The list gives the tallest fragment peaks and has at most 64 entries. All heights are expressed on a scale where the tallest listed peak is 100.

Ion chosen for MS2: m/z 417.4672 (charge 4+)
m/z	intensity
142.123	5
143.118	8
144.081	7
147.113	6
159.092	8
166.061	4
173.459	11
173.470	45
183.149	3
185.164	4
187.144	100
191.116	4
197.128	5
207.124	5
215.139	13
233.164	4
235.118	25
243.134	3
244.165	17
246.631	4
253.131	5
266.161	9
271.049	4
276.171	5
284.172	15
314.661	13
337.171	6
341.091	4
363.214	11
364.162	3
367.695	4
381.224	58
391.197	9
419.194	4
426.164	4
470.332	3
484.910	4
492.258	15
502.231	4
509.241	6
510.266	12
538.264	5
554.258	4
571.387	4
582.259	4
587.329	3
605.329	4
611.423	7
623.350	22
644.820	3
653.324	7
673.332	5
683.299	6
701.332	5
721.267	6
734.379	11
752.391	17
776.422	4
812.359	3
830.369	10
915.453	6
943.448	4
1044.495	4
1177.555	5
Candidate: TIFKDFYELEPHK
Conf.: secure, 99%
Modified residues: none | Molecular formula: C80H115N17O22 | Calculated mass: 1665.8403 Da | Explained intensity: 64% | Cleavages seen: 11 of 12 | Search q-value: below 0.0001 | Precursor neutral mass: 1665.840 Da
Peak assignments:
147.113 → y1
187.144 → a2
191.116 → y3^2
197.128 → b2-H2O
207.124 → int(PH-CO)
215.139 → b2
235.118 → int(PH)
243.134 → int(EL)
246.631 → y4-H2O^2
266.161 → y2-H2O
276.171 → int(FK)
284.172 → y2
363.214 → y3-H2O
364.162 → int(EPH)
367.695 → b6-H2O^2
381.224 → y3
391.197 → int(FKD)
426.164 → int(DFY)
484.910 → y11^3
492.258 → y4-H2O
510.266 → y4
538.264 → int(FKDF)
554.258 → int(KDFY)
605.329 → b5
623.350 → y5
653.324 → y10^2
734.379 → b6-H2O
752.391 → b6
915.453 → b7
1044.495 → b8
1177.555 → y9

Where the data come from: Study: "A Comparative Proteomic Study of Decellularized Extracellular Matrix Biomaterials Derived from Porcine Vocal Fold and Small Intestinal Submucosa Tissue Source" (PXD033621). The sample material stems from Sus scrofa. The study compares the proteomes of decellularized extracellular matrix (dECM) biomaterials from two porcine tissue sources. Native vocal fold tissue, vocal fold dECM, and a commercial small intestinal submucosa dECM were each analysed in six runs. Sample details: material: vocal fold; treatment: native (not decellularized). Peptides were produced with trypsin as the protease. The peptides were measured on Orbitrap Fusion.